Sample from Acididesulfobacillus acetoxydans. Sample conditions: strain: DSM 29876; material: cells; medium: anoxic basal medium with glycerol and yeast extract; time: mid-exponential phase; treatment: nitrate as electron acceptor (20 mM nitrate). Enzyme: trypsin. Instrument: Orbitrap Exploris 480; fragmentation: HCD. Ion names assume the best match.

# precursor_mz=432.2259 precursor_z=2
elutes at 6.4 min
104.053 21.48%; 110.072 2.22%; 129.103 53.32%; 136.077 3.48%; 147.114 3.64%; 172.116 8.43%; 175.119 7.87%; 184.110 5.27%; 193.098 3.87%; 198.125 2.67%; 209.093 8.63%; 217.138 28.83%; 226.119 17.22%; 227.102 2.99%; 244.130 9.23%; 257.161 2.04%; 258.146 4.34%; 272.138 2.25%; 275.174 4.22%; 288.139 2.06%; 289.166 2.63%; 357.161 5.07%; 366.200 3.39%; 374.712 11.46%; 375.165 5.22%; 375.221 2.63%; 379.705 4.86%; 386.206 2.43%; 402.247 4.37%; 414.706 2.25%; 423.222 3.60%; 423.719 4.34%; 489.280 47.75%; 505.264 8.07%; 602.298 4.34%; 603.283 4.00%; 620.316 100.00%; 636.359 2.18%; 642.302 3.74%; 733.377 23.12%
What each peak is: 175.12 y1 +R | 289.17 y2 +N | 402.25 y3 +L | 489.28 y4 +S | 620.32 y5 +M | 244.13 b3 +TAA | 375.17 b4 +M | 272.14 y2-17 | 226.12 b3-18 | 357.16 b4-18 | 423.22 precursor-18^2+ | 104.05 imm M
Shortlist:
1. TAAMSLNR, probability 99%
Elemental formula: C34H62N12O12S
Calculated mass: 862.4331 Da
Error: +4.8 ppm
Explained intensity: 52%
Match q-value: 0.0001
Source protein: 4-hydroxybenzoate polyprenyltransferase (DEACI_2409, A0A8S0WYZ2)